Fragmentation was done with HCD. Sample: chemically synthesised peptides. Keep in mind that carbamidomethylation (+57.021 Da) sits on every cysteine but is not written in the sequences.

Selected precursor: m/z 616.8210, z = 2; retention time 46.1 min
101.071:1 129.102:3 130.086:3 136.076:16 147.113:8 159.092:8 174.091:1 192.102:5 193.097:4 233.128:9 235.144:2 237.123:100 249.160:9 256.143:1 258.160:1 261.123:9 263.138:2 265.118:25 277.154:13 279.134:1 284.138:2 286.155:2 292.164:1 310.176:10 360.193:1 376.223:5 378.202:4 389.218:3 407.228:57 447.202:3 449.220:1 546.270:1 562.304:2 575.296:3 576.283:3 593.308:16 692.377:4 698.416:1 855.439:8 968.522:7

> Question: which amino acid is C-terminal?
K, that is, lysine.

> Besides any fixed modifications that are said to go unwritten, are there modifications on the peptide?
No reportable modification.

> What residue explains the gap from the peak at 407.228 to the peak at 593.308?
gap=186.080; residue=tryptophan (W); residue mass=186.079

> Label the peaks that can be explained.
147.113 -> y1, 310.176 -> y2, 407.228 -> y3, 593.308 -> y4, 692.377 -> y5, 855.439 -> y6, 968.522 -> y7, 265.118 -> b2, 378.202 -> b3, 129.102 -> y1-H2O, 130.086 -> y1-NH3, 292.164 -> y2-H2O, 389.218 -> y3-H2O, 575.296 -> y4-H2O, 576.283 -> y4-NH3, 360.193 -> b3-H2O, 237.123 -> a2, 233.128 -> internal PY-CO, 235.144 -> internal YV-CO, 249.160 -> internal YL-CO, 256.143 -> internal WP-CO, 258.160 -> internal VW-CO, 261.123 -> internal PY, 263.138 -> internal YV, 277.154 -> internal YL, 284.138 -> internal WP, 286.155 -> internal VW, 376.223 -> internal LYV, 447.202 -> internal WPY, 449.220 -> internal YVW, 546.270 -> internal YVWP, 562.304 -> internal LYVW, 136.076 -> imm. Y, 159.092 -> imm. W

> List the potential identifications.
{"TYLYVWPYK": "99%"}

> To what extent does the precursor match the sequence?
We calculate m/z 616.8211, so the error is -0.2 ppm.